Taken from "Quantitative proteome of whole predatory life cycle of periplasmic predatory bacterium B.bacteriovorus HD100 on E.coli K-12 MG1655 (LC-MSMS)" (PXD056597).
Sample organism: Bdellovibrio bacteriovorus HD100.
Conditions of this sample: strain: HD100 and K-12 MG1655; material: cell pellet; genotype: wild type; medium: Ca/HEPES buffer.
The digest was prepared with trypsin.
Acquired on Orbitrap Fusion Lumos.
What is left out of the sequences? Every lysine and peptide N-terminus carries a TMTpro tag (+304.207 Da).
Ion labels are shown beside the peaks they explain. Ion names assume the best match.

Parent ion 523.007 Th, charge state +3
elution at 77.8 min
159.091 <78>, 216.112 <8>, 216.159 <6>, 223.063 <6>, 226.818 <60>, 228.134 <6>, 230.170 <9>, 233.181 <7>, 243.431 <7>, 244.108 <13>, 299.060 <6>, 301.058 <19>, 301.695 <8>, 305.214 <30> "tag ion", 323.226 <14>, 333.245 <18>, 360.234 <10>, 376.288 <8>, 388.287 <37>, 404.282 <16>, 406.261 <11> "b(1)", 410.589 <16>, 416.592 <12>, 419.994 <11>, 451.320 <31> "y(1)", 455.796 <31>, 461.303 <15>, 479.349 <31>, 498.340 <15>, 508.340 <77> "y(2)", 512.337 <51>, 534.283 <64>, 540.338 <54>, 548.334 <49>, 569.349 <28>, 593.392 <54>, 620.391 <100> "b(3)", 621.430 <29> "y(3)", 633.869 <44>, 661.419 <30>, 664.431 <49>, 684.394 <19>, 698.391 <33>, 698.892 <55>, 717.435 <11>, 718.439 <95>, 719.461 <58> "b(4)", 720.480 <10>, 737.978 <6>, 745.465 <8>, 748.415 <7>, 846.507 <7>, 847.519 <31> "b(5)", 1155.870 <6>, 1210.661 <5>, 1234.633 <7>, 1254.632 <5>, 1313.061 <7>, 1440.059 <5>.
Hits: {"TTLVQVLGK": "high"}
Modified residues: only the fixed ones
Formula: C59[13C]14H129N13[15N]4O19
Explained intensity: 24%
Backbone bonds with an ion: 7 of 8
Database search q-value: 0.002
From protein: Methanol dehydrogenase regulatory protein (moxR, Q6MGN9)
Residues: 71-79
Observed mass: 1565.999 Da
Stretches of unproven order: T2-L3